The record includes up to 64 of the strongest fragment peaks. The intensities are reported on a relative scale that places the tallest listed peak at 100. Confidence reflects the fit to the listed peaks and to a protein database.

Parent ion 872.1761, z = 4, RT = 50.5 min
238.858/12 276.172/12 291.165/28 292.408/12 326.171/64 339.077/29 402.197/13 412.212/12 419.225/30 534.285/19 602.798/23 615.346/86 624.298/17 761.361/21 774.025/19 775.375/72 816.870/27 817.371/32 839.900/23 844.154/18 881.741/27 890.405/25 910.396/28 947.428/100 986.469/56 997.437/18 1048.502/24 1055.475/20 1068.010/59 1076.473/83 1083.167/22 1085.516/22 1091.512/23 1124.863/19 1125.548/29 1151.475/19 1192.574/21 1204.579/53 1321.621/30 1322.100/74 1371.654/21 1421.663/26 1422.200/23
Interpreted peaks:
  276.172 FK internal
  291.165 y3
  326.171 b3-H2O
  402.197 y11³⁺
  419.225 y4
  602.798 b12²⁺
  615.346 y6
  761.361 y19³⁺
  775.375 y7
  890.405 y8
  947.428 y9
  986.469 y17²⁺
  1068.010 y18²⁺
  1076.473 y10
  1124.863 y30³⁺
  1204.579 y11
  1321.621 y23²⁺
  1421.663 y25²⁺
Assignment: ITEATKTVGSDTFYSFKYEIKEGDC(+57.02)PVQSGK
ID confidence: fairly confident
Error: +1.3 ppm
Backbone bonds with an ion: 14 of 30
Source protein: Kininogen-1 (KNG1, P01042)
Organism: Homo sapiens
Measured neutral mass: 3484.675 Da

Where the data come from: The specimen is from Homo sapiens. Sample conditions: material: urine; method: MStern blot, Q Exactive, 75 min gradient, DDA. The digesting enzyme was trypsin. MS/MS fragmentation: HCD.